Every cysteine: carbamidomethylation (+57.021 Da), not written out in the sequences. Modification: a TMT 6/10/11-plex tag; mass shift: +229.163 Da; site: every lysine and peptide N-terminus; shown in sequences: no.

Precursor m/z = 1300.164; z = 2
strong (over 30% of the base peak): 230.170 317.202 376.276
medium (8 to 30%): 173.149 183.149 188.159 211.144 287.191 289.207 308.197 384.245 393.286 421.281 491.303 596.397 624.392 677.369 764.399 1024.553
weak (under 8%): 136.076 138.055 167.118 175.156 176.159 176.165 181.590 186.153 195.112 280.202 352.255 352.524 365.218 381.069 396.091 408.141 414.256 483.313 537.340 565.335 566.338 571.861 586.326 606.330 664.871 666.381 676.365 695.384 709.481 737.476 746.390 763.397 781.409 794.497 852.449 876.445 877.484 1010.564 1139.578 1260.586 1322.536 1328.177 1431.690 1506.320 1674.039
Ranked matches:
1) SPPLIGSESAYEDFLSADDK: 99%
Monoisotopic mass: 2598.3107 Da
Bond coverage: 15 of 19
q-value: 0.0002
Observed mass: 2598.313 Da
Explained peaks: 230.170: cleaved tag; 376.276: y1+; 317.202: b1+; 491.303: y2+; 289.207: a1+; 596.397: a4+; 308.197: int. PPL; 624.392: b4+; 211.144: int. PL; 183.149: int. PL-CO; 421.281: int. PPLI; 764.399: y5+; 677.369: y4+; 1024.553: y7+; 606.330: y3+; 877.484: y6+; 737.476: b5+; 408.141: int. YED; 1139.578: y8+; 167.118: int. PP-CO; 794.497: b6+; 483.313: a3+; 746.390: y5-H2O+; 709.481: a5+; 414.256: b2+; 195.112: int. PP; 136.076: immonium Y; 565.335: int. PPLIGS; 1010.564: b8+; 1431.690: y10+

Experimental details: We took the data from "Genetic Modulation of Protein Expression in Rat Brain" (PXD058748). The origin of the sample is Rattus norvegicus. Sample conditions: material: whole brain. The protease here was trypsin. The mass spectrometer used was Orbitrap Fusion, with HCD as the fragmentation method.